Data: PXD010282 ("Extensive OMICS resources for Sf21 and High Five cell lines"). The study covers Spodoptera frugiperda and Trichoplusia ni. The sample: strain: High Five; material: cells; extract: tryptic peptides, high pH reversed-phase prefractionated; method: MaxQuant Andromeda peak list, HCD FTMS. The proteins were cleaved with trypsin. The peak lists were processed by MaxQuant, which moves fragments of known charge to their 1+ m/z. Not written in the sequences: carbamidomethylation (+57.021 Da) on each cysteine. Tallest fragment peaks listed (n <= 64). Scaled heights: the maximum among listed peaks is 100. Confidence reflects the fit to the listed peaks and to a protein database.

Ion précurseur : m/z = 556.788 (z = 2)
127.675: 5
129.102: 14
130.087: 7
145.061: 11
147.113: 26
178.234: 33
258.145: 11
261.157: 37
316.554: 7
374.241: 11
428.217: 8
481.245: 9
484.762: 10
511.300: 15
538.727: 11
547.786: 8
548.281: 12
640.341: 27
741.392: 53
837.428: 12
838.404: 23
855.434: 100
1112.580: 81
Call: SGLNTEHLNK
P(correct): 0.99
Mods: none | Chemical formula: C46H77N15O17 | Monoisotopic mass: 1111.5622 Da | Matched intensity: 74% | Cleavages seen: 8 of 9 | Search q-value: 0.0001 | Source protein: Leucine-rich PPR motif-containing protein, mitochondrial (LOC113497831, A0A7E5VYJ3) | Position in protein: 1278-1287 | Species: Trichoplusia ni | Order not fixed by the main ion series: S1-G2
Assignments:
147.113: y1
261.157: y2
374.241: y3
511.300: y4
640.341: y5
741.392: y6
855.434: y7
428.217: y7++
484.762: y8++
145.061: b2
258.145: b3
129.102: y1-H2O
130.087: y1-NH3
837.428: y7-H2O
838.404: y7-NH3
547.786: precursor-H2O++
548.281: precursor-NH3++
481.245: internal TEHL